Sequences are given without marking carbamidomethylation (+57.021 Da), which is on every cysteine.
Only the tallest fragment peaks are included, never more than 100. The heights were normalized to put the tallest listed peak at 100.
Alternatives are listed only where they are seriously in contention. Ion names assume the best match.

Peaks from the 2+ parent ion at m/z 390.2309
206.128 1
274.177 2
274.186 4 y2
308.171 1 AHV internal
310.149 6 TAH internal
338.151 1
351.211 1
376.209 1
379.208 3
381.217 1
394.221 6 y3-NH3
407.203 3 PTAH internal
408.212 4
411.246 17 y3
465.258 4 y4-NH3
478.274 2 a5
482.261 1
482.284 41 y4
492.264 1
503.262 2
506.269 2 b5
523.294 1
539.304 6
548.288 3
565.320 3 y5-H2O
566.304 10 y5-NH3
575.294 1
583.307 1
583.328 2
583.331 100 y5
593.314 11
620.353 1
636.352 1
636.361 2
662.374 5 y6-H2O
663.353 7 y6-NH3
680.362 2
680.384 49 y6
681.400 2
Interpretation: VPTAHVR, 0.99
Elemental formula: C34H58N12O9 | Mass error: +2.9 ppm | Explained intensity: 83% | Protein: Trigger factor (tig, B8GX17) | Organism: Caulobacter vibrioides | Precursor neutral mass: 778.447 Da | Stretches of unproven order: V6-R7

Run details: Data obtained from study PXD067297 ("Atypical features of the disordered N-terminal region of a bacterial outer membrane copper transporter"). The sample material stems from Caulobacter vibrioides NA1000. Digested with trypsin. Note that the instrument was timsTOF Pro.